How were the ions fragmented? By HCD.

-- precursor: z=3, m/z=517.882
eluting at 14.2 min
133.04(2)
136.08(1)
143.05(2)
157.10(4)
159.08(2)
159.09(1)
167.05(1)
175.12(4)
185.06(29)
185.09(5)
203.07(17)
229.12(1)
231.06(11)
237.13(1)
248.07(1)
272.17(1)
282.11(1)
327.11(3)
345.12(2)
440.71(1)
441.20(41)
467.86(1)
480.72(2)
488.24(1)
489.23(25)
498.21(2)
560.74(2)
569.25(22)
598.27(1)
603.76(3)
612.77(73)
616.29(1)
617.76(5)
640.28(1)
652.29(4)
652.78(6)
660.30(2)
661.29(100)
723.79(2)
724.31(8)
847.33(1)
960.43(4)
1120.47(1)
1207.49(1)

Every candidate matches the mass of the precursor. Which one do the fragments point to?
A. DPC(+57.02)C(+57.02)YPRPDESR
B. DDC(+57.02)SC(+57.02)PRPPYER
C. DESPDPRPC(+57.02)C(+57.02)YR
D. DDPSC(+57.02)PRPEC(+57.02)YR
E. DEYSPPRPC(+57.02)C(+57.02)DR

It is D, DDPSC(+57.02)PRPEC(+57.02)YR. Looking at matched b and y ions, we get 1 for A, 3 for B, 2 for C, 9 for D and 1 for E.

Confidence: 99%
Annotation: [(661.29, "y10++"), (612.77, "y9++"), (441.20, "y10+++"), (489.23, "y7++"), (569.25, "y8++"), (203.07, "a2"), (231.06, "b2"), (724.31, "y5"), (652.78, "y10-NH3++"), (185.09, "internal-PS"), (652.29, "y10-H2O++"), (960.43, "y7-NH3"), (175.12, "y1"), (157.10, "internal-PS-CO"), (327.11, "internal-PSC(+57.02)-H2O"), (603.76, "y9-H2O++"), (480.72, "y7-NH3++"), (498.21, "y3"), (560.74, "y8-NH3++"), (133.04, "C(cam) immonium"), (345.12, "internal-PSC(+57.02)"), (1207.49, "y9-NH3"), (1120.47, "y8-NH3"), (640.28, "internal-PRPEC(+57.02)"), (248.07, "internal-SC(+57.02)"), (136.08, "Y immonium"), (440.71, "y6++")]